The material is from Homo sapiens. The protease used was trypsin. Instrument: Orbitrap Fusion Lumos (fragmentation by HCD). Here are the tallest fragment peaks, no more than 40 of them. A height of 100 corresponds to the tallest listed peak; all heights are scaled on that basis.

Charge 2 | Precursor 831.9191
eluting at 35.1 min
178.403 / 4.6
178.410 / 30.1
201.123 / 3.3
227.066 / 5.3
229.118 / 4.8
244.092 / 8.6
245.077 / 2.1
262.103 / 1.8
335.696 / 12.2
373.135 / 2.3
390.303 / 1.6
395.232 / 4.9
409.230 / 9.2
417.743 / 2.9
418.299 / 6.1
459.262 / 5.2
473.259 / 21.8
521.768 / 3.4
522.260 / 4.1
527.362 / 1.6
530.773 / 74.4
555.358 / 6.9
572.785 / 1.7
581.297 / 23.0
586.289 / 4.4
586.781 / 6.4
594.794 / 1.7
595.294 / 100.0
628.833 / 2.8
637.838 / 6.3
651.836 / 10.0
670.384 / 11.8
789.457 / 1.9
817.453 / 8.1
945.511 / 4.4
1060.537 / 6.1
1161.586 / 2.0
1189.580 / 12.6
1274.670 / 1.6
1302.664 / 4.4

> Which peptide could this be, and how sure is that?
(tmtpro)-LHDFQDEIVEN (very strong)

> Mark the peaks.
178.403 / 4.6 unknown
178.410 / 30.1 unknown
201.123 / 3.3 internal VE-28
227.066 / 5.3 unknown
229.118 / 4.8 internal VE
244.092 / 8.6 y(2)-18
245.077 / 2.1 y(2)-17
262.103 / 1.8 y(2)
335.696 / 12.2 unknown
373.135 / 2.3 internal QDE
390.303 / 1.6 a(1)
395.232 / 4.9 unknown
409.230 / 9.2 unknown
417.743 / 2.9 unknown
418.299 / 6.1 b(1)
459.262 / 5.2 unknown
473.259 / 21.8 b(5)^2
521.768 / 3.4 b(6)-18^2
522.260 / 4.1 b(6)-17^2
527.362 / 1.6 a(2)
530.773 / 74.4 b(6)^2
555.358 / 6.9 b(2)
572.785 / 1.7 unknown
581.297 / 23.0 unknown
586.289 / 4.4 b(7)-18^2
586.781 / 6.4 b(7)-17^2
594.794 / 1.7 unknown
595.294 / 100.0 b(7)^2
628.833 / 2.8 unknown
637.838 / 6.3 unknown
651.836 / 10.0 b(8)^2
670.384 / 11.8 b(3)
789.457 / 1.9 a(4)
817.453 / 8.1 b(4)
945.511 / 4.4 b(5)
1060.537 / 6.1 b(6)
1161.586 / 2.0 a(7)
1189.580 / 12.6 b(7)
1274.670 / 1.6 a(8)
1302.664 / 4.4 b(8)

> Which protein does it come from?
E3 ubiquitin-protein ligase BRE1A (RNF20, Q5VTR2), residues 858 to 868.

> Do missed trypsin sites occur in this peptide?
Missed sites: 0.

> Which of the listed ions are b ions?
b1, b2, b3, b4, b5, b6, b7 and b8.

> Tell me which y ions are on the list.
y2.